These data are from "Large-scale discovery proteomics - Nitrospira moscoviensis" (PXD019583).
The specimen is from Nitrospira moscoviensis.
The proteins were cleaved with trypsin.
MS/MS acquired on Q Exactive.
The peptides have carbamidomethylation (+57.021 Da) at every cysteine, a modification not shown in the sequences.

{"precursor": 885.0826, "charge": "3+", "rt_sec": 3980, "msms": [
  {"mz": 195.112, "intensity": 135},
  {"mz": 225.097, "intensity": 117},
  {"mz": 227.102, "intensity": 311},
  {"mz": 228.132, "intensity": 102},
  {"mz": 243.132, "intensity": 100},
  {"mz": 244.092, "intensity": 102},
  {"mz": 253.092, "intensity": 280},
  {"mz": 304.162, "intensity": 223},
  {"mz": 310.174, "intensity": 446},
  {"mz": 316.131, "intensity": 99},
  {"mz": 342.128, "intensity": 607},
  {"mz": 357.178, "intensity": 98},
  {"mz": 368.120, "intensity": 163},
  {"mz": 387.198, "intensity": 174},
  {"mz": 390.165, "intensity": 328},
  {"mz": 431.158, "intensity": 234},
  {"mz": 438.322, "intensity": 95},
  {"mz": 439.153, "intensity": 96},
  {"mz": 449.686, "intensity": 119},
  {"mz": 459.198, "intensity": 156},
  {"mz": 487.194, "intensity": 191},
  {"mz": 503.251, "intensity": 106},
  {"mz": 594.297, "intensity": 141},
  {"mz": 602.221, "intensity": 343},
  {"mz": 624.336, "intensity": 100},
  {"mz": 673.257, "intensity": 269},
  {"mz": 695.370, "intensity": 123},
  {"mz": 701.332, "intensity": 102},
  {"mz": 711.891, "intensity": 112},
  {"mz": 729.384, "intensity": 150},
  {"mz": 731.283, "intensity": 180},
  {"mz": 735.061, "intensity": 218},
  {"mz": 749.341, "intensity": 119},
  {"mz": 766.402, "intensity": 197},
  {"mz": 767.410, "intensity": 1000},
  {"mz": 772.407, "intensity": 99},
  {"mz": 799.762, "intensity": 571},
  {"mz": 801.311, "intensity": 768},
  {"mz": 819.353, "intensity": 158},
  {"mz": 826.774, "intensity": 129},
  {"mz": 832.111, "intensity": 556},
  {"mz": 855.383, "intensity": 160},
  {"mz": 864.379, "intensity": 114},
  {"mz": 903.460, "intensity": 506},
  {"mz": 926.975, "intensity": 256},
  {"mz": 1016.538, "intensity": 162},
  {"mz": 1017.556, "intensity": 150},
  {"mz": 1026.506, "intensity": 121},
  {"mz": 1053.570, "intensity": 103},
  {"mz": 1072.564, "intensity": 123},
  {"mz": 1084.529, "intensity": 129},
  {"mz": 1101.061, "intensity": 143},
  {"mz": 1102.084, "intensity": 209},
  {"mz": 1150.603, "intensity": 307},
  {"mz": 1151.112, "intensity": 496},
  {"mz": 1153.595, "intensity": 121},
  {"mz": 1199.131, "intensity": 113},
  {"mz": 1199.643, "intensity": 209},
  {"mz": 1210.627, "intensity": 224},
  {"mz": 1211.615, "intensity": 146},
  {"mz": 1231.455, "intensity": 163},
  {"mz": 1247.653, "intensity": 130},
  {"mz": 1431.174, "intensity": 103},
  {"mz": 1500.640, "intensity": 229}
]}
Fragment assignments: 244.09 (internal DAG); 304.16 (y5-NH3 2+); 310.17 (y2); 316.13 (internal PMS); 368.12 (internal DHD); 431.16 (internal PMSD); 439.15 (internal ADHD); 449.69 (b9 2+); 459.20 (a4); 487.19 (b4); 602.22 (b5); 624.34 (y5); 673.26 (b6); 695.37 (y6); 711.89 (y13 2+); 766.40 (y7); 801.31 (b8); 819.35 (b16 2+); 903.46 (y8); 926.98 (y17 2+); 1016.54 (y9); 1026.51 (y20 2+); 1153.60 (y10); 1210.63 (y11); 1231.46 (b12); 1500.64 (b15)
Peptide matches:
1) YADHDAGAPMSDVLGHIHAASQVYK, probability 99%
Molecular formula: C116H173N33O37S
Theoretical neutral mass: 2652.2391 Da
Precursor mass error: -4.9 ppm
Share of listed intensity explained: 40%
Backbone bonds with an ion: 14 of 24
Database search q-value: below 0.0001
From protein: DUF262 domain-containing protein (NITMOv2_3340, A0A0K2GFJ8)
Measured neutral mass: 2652.226 Da
Residues the ladder does not order: Y1-H4, G7-A8, M10-D12, V13-L14, S21-V23, Y24-K25